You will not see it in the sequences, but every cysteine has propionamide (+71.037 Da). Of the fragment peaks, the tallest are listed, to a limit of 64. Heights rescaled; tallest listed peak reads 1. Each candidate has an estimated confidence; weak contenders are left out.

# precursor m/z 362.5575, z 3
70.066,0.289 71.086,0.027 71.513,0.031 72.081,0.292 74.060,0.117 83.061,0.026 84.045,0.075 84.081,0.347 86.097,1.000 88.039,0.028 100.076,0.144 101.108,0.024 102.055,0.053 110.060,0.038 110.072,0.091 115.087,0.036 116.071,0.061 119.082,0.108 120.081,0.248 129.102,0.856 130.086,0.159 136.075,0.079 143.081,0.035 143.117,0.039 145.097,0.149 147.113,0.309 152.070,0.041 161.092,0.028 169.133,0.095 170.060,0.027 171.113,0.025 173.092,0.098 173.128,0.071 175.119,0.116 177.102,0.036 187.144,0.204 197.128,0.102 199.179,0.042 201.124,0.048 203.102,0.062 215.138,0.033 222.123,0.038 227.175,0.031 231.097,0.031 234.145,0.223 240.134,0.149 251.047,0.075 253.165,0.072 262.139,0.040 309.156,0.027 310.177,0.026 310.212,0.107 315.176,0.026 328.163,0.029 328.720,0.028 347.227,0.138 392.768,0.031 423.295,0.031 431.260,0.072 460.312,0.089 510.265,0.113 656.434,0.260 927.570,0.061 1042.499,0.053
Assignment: ATEKPVLLSK
Posterior probability: 0.99
Other possibilities: none close
Mods: none
Theoretical neutral mass: 1084.6492 Da
Share of listed intensity explained: 69%
Peptide ends: one end was not made by the enzyme
Residues whose order the peaks leave open: A1-T2, P5-V6
Assignments: 86.097 = immonium L/I, 129.102 = y(1)-H2O, 84.081 = immonium K-NH3, 147.113 = y(1), 72.081 = immonium V, 70.066 = immonium P, 656.434 = y(6), 234.145 = y(2), 130.086 = y(1)-NH3, 145.097 = a(2), 347.227 = y(3), 74.060 = y(1)^2+, 310.212 = int(PVL), 197.128 = int(PV), 173.092 = b(2), 169.133 = int(PV-CO), 460.312 = y(4), 84.045 = immonium E-H2O, 173.128 = int(LS-CO), 203.102 = int(TE-CO), 102.055 = immonium E, 201.124 = int(LS), 199.179 = int(LL-CO), 231.097 = int(TE), 392.768 = y(7)^2+, 227.175 = int(LL), 423.295 = int(PVLL), 328.720 = y(6)^2+, 101.108 = immonium K

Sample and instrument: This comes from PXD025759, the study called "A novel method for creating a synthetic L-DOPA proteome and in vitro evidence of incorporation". Biological source: Homo sapiens. Peptides were generated by digestion with trypsin. Instrument: Q Exactive.